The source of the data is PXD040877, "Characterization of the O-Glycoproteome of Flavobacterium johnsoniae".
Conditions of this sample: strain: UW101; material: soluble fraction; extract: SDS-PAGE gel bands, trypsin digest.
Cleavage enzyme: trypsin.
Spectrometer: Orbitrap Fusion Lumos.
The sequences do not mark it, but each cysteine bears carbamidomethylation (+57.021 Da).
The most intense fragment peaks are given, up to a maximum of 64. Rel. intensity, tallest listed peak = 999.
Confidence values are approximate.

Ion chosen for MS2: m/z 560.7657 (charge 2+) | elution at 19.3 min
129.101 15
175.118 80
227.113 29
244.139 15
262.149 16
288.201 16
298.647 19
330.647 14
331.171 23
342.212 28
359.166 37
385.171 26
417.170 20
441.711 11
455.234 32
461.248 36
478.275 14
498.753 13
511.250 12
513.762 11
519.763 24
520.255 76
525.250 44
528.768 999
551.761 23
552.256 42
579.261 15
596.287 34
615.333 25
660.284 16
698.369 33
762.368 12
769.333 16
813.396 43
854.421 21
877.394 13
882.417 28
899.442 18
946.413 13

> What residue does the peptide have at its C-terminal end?
R, that is, arginine.

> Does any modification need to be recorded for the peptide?
Yes. The peptide carries the following: oxidation on M4 and oxidation to kynurenine on W6.

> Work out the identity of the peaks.
y1 +R 175.12; y2 +L 288.20; y3 +W(kyn) 478.28; y4 +H 615.33; y5 +M(ox) 762.37; y6 +D 877.39; b2 +SR 244.14; b3 +D 359.17; b6^2+ +M(ox)HW(kyn) 417.17; b7 +L 946.41; y3-NH3 461.25; y5-CH4SO 698.37; y6-CH4SO 813.40; b2-NH3 227.11; b5-CH4SO 579.26; b6-CH4SO 769.33; b7-CH4SO 882.42; a3 331.17; precursor-CH4SO^2+ 528.77; precursor-H2O^2+ 551.76; precursor-NH3^2+ 552.26

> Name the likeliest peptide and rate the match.
1) SRDM(ox)HW(kyn)LR - strong, 90%

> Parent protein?
4Fe-4S ferredoxin, iron-sulfur binding domain protein (Fjoh_1635, A5FJF2), residues 790 to 797.